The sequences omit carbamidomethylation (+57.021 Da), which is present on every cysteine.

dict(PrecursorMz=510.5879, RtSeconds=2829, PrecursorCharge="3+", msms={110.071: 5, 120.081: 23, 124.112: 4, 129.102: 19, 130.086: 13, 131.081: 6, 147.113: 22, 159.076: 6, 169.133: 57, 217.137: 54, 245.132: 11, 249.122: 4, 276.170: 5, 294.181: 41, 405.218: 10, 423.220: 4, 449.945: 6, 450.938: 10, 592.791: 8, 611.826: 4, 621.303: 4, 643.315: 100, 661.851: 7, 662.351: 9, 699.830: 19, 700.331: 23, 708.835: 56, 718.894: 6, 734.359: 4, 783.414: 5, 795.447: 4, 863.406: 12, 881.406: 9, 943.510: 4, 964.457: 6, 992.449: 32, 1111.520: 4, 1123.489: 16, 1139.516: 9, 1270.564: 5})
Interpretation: IMTFRPTMEEFK (99%)
Monoisotopic mass: 1528.7418 Da
Mass error: +0.0 ppm
Source protein: Lysine-specific demethylase 4B (KDM4B, O94953)
Position in protein: 15-26
Taxon: Homo sapiens
Stretches of unproven order: F4-R5, P6-E9
Fragment assignments: 643.315: y10^2, 708.835: y11^2, 217.137: a2, 294.181: y2, 700.331: y11-18^2 13C, 120.081: imm. F, 147.113: y1, 699.830: y11-18^2, 129.102: y1-18, 130.086: y1-17, 245.132: b2, 881.406: y7, 592.791: y9^2, 276.170: y2-18, 423.220: y3, 249.122: internal TF

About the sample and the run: The specimen is from Homo sapiens. Protease for the digest: trypsin. How were the ions fragmented? By HCD.